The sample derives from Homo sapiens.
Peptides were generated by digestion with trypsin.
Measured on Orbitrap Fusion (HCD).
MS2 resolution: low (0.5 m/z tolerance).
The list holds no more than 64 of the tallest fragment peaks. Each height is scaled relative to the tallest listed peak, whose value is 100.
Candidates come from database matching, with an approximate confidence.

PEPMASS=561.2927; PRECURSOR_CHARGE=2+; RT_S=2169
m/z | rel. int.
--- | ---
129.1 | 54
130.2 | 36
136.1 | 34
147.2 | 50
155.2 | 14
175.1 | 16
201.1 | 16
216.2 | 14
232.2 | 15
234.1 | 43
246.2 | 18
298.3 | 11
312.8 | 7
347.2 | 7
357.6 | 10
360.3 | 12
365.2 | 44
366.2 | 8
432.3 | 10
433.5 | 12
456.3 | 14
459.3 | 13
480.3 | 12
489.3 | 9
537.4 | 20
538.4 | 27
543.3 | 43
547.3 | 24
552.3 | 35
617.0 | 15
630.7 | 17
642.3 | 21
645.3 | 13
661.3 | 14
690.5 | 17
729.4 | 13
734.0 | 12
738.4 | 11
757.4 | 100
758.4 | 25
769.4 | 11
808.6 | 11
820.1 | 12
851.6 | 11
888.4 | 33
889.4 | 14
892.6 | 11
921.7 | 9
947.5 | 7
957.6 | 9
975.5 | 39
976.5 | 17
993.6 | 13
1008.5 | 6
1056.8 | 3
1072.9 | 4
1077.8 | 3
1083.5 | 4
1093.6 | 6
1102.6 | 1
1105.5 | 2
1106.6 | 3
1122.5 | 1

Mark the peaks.
147.2	y1 +K
234.1	y2 +S
365.2	y3 +M
480.3	y4 +D
201.1	b2 +SI
456.3	b4 +RV
642.3	b5 +W
757.4	b6 +D
888.4	b7 +M
975.5	b8 +S
129.1	y1-H2O
216.2	y2-H2O
347.2	y3-H2O
312.8	b5-H2O++
729.4	a6
947.5	a8
552.3	prec-H2O++
366.2	y3 isotope
758.4	b6 isotope
889.4	b7 isotope
976.5	b8 isotope

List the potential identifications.
SIRVWDMSK (99%)

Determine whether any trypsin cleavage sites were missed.
Missed sites: 1, after R3.

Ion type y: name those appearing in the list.
y1, y2, y3 and y4.